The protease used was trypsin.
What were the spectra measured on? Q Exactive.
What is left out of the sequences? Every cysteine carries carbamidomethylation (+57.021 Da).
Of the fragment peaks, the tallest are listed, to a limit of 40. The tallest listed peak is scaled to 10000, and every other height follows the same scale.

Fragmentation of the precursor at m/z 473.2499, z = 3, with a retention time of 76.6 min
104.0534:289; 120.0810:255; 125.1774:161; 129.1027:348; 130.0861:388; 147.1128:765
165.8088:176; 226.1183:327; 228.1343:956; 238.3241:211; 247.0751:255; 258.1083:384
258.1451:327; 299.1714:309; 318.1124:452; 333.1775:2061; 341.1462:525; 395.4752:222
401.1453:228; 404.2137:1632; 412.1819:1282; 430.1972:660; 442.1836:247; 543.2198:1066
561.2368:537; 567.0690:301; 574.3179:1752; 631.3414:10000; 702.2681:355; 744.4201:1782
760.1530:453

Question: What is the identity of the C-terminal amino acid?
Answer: It is lysine (K).

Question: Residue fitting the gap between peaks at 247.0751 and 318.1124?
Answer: Spacing 71.0373 -> alanine (A), residue mass 71.0371.

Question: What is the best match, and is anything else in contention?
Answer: {"MDAATALIGGLAGEK": "99%"}

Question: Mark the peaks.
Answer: 104.0534: immonium M, 129.1027: y_1-H2O, 130.0861: y_1-NH3, 147.1128: y_1, 228.1343: IGG internal, 247.0751: b_2, 258.1083: DAA internal, 258.1451: y_2-H2O, 299.1714: GGLA internal, 318.1124: b_3, 333.1775: y_3, 404.2137: y_4, 543.2198: b_6-H2O, 561.2368: b_6, 574.3179: y_6, 631.3414: y_7, 744.4201: y_8

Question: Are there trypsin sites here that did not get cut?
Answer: No site was missed.

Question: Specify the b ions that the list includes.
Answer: b2, b3 and b6.